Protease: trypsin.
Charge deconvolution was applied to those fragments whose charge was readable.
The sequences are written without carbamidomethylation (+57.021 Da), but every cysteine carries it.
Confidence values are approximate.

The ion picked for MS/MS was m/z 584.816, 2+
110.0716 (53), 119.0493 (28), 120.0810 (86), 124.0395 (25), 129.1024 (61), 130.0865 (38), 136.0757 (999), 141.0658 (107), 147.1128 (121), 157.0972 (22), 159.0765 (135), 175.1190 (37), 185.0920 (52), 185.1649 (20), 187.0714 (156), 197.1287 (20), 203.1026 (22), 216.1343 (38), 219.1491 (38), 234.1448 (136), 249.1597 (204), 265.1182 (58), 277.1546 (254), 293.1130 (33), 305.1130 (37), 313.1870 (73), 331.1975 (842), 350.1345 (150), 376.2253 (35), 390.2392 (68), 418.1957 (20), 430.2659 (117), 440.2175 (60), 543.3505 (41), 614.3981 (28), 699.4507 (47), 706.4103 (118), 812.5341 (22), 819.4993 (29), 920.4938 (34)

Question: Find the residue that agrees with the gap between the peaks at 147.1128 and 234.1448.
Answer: Observed difference: 87.0320. Matching residue: serine (S). Residue mass: 87.0320.

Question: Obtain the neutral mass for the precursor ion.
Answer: The m/z less the proton mass (1.00728), all multiplied by 2, is 1167.617 Da.

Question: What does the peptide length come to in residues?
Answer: 10 residues long.

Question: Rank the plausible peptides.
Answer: GEYLYLVPSK
Confidence in the match: 99%
Not ruled out: none

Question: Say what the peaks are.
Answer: 129.1024 (y1-H2O) | 130.0865 (y1-NH3) | 136.0757 (Y immonium) | 147.1128 (y1) | 157.0972 (internal-PS-CO) | 159.0765 (a2) | 185.0920 (internal-PS) | 187.0714 (b2) | 197.1287 (internal-VP) | 216.1343 (y2-H2O) | 234.1448 (y2) | 249.1597 (internal-YL-CO) | 265.1182 (internal-EY-CO) | 277.1546 (internal-YL) | 293.1130 (internal-EY) | 313.1870 (y3-H2O) | 331.1975 (y3) | 350.1345 (b3) | 376.2253 (internal-YLV) | 390.2392 (internal-LYL) | 430.2659 (y4) | 440.2175 (internal-YLY) | 543.3505 (y5) | 706.4103 (y6) | 819.4993 (y7)

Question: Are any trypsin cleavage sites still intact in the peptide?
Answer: Zero.

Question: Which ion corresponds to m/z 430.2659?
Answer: Assignment for m/z 430.2659: y4, i.e. the last 4 residues (VPSK), charge 1+.

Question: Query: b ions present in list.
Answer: b2 and b3.